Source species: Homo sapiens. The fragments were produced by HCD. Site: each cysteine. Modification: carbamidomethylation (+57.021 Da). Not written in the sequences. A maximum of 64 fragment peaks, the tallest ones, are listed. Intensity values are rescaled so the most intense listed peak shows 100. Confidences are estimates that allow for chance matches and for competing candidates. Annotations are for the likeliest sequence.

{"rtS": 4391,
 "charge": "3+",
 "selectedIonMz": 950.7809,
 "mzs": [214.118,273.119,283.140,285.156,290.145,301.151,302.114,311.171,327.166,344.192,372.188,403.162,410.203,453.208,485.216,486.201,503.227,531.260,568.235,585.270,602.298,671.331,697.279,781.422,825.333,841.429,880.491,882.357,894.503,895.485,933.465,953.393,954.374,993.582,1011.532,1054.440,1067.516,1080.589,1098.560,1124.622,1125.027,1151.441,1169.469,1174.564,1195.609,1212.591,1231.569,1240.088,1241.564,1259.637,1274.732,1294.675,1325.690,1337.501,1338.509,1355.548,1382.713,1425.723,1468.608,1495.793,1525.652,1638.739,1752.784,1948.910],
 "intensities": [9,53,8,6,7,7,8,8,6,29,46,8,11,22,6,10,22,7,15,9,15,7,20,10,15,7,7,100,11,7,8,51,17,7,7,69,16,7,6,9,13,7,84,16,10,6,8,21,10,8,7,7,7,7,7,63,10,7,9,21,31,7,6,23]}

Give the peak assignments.
int NV = 214.118; b3 = 273.119; int ANV = 285.156; y2 = 290.145; int DGK = 301.151; int WD = 302.114; int PVN = 311.171; a4 = 344.192; b4 = 372.188; int WDT = 403.162; y3 = 453.208; b5-H2O = 485.216; b5-NH3 = 486.201; b5 = 503.227; y4 = 568.235; b6-NH3 = 585.270; b6 = 602.298; y5 = 697.279; y6 = 825.333; b16++ = 841.429; y7 = 882.357; y8 = 953.393; y9 = 1054.440; y19++ = 1067.516; b11 = 1098.560; y20++ = 1125.027; y10 = 1169.469; y21++ = 1174.564; b12 = 1212.591; y22-NH3++ = 1231.569; y22++ = 1240.088; b13 = 1325.690; y11-NH3 = 1338.509; y11 = 1355.548; b14 = 1382.713; b15 = 1495.793; y13 = 1525.652; y14 = 1638.739; y15 = 1752.784; y17 = 1948.910

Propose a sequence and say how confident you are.
SANVMVDGKPVNLGLWDTAGQEDYDR, probability 99%

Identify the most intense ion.
m/z 882.357 is due to y7, that is, the last 7 residues (GQEDYDR), charge 1+.